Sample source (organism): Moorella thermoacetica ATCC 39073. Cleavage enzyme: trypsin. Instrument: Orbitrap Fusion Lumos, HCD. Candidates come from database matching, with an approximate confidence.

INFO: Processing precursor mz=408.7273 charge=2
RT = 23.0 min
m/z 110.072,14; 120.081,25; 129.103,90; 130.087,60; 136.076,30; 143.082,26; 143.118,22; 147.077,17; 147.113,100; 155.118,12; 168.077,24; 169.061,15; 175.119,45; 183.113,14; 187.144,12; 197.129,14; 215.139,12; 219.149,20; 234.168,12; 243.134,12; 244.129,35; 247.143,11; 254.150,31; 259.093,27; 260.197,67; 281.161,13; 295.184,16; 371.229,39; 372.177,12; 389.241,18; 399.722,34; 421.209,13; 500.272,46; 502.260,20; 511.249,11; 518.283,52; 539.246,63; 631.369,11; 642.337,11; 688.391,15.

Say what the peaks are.
y1-H2O 129.103, y1-NH3 130.087, y1 147.113, b2-H2O 168.077, b2-NH3 169.061, int. IE-CO 215.139, int. IE 243.134, int. EE 259.093, y2 260.197, b3-H2O 281.161, y3-H2O 371.229, int. IEE 372.177, y3 389.241, p-H2O++ 399.722, y4-H2O 500.272, y4 518.283, b5-H2O 539.246, y5 631.369, y6 688.391

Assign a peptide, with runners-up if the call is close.
QGIEELK
Confidence: 99%

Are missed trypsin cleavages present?
There are none.

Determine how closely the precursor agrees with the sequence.
From the calculated m/z, 408.7267, an error of +1.4 ppm follows.

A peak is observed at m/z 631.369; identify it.
m/z 631.369 is assigned as y5, that is, the last 5 residues (IEELK), charge 1+.